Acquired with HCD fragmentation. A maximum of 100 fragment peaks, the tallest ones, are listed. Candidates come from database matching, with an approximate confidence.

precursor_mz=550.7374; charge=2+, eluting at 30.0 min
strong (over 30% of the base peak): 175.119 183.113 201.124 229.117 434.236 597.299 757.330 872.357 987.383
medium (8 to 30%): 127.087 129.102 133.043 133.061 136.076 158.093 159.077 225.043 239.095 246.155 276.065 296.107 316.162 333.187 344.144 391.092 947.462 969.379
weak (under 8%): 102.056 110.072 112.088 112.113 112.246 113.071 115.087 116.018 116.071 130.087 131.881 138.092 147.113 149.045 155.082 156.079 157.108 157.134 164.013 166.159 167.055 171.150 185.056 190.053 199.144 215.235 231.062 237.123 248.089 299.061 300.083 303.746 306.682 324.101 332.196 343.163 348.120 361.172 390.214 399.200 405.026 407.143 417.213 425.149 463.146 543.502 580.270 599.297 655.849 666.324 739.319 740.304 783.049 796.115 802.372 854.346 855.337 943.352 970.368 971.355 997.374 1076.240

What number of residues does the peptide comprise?
9 residues in total.

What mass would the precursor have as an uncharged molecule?
With 1.00728 as the proton mass, (m/z − 1.00728) × 2 = 1099.460 Da.

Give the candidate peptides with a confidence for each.
IDDC(cam)YTSAR (prob. 0.99)

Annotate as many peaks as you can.
112.088: immonium R-NH3, 133.043: immonium C(cam), 136.076: immonium Y, 157.108: y1-H2O+, 158.093: y1-NH3+, 159.077: SA internal, 175.119: y1+, 201.124: a2+, 229.117: b2+, 231.062: DD internal, 246.155: y2+, 276.065: DC(cam) internal, 296.107: C(cam)Y-CO internal, 316.162: y3-NH3+, 324.101: C(cam)Y internal, 333.187: y3+, 344.144: b3+, 391.092: DDC(cam) internal, 417.213: y4-NH3+, 425.149: C(cam)YT internal, 434.236: y4+, 580.270: y5-NH3+, 597.299: y5+, 739.319: y6-H2O+, 740.304: y6-NH3+, 757.330: y6+, 854.346: y7-H2O+, 855.337: y7-NH3+, 872.357: y7+, 969.379: y8-H2O+, 987.383: y8+

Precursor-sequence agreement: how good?
The m/z should be 550.7375 in theory, so the error is -0.2 ppm.

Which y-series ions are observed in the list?
y1, y2, y3, y4, y5, y6, y7 and y8.

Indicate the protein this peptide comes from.
Small ribosomal subunit protein uS5 (RPS2, P15880), residues 219 to 227.